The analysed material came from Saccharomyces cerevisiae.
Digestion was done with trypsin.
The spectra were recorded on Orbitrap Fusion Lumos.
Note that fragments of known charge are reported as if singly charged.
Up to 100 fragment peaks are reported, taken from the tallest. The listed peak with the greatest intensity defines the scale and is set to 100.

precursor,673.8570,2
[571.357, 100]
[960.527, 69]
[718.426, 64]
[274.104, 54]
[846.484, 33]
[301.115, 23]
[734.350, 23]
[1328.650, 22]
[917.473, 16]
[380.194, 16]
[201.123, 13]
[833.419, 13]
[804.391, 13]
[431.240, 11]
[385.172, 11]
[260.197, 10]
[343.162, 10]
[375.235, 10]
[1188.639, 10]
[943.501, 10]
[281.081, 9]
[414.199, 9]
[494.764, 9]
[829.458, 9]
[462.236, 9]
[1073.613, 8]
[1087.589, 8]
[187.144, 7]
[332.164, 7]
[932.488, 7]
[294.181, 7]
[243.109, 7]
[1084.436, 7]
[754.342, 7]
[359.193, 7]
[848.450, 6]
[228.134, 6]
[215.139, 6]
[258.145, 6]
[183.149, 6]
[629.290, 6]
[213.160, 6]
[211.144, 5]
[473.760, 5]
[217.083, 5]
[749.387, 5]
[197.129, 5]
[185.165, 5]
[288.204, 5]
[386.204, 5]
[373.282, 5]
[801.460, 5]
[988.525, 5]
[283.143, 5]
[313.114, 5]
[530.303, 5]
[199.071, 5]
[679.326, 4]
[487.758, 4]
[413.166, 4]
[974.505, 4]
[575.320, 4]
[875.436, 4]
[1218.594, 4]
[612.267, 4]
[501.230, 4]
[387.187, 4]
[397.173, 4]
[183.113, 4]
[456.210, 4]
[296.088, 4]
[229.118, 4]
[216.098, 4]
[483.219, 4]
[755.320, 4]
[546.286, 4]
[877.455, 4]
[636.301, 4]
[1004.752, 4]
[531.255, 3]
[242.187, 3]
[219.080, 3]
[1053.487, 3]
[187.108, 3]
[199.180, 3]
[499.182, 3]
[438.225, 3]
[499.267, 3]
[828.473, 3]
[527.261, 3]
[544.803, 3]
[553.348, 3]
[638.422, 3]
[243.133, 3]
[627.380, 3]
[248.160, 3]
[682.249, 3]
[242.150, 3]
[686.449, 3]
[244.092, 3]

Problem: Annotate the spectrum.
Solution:
- internal-SL-H2O, 183.113
- internal-VS, 187.108
- internal-PV, 197.129
- internal-SL, 201.123
- internal-LN, 228.134
- internal-DL, 229.118
- internal-NQ, 243.109
- b(3), 274.104
- y(2), 288.204
- internal-DLN, 343.162
- a(4), 359.193
- y(3), 375.235
- b(4), 387.187
- internal-ADLN, 414.199
- b(5)-H2O, 483.219
- b(5), 501.230
- y(5)-H2O, 553.348
- y(5), 571.357
- b(6)-NH3, 612.267
- b(6), 629.290
- y(6), 718.426
- y(7)-H2O, 828.473
- y(7)-NH3, 829.458
- y(7), 846.484
- y(8)-NH3, 943.501
- y(8), 960.527
- y(9), 1073.613
- y(10), 1188.639

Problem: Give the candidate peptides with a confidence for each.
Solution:
* SADLNQFPVSLR 0.99

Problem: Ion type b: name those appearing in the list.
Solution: b3, b4, b5 and b6.

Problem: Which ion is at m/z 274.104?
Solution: m/z 274.104: b(3), the first 3 residues (SAD), charge 1+.